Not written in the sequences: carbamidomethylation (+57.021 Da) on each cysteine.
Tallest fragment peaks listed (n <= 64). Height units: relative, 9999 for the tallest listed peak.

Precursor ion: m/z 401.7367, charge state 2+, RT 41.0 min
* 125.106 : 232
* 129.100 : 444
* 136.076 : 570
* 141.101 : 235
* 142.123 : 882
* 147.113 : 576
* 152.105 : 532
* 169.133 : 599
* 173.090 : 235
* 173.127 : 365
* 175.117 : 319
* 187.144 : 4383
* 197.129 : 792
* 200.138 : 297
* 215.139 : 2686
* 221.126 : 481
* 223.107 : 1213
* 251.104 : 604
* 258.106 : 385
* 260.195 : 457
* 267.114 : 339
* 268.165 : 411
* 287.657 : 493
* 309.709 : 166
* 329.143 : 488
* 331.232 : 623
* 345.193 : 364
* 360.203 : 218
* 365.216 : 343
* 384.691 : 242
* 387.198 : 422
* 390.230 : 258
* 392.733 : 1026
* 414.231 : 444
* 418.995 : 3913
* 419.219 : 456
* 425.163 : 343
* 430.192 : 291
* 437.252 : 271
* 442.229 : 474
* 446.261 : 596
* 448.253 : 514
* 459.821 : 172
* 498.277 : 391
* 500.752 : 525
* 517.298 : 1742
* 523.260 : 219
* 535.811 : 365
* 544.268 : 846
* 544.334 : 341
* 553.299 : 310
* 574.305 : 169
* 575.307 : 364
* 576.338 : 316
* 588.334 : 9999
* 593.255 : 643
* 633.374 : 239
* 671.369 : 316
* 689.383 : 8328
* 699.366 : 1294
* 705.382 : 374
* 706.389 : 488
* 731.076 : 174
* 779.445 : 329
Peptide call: LTAADALK
Match confidence: high, 99%
Elemental formula: C35H63N9O12
Theoretical neutral mass: 801.4596 Da
Cleavages seen: 7 of 7
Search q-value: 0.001
Protein: Calcium/calmodulin-dependent protein kinase type I (cmk1, Q9P7I2)
Position in protein: 280-287
Neutral mass: 801.459 Da
Order not shown by the fragments: none
Labelled peaks: y(1) (147.113), y(2) (260.195), y(3) (331.232), y(4) (446.261), y(5) (517.298), y(6) (588.334), y(7) (689.383), y(7)(2+) (345.193), b(2) (215.139), y(7)-18 (671.369), b(2)-18 (197.129), b(3)-18 (268.165), a(2) (187.144), precursor-18(2+) (392.733), int TA (173.090), int AADA (329.143)

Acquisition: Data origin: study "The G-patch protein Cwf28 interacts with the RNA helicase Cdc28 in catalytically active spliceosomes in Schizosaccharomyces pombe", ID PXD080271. Organism: Schizosaccharomyces pombe. Conditions of this sample: strain: h- cwf28-TAP::KanMX4; genotype: Cwf28 C-terminally TAP-tagged; material: tandem affinity purification eluate from cells; treatment: bait: Cwf28-TAP; medium: YE + 5S, 32 °C; extract: tandem affinity purification, tryptic digest. The protein sample was treated with trypsin for digestion. Measured on LTQ Orbitrap Elite (HCD).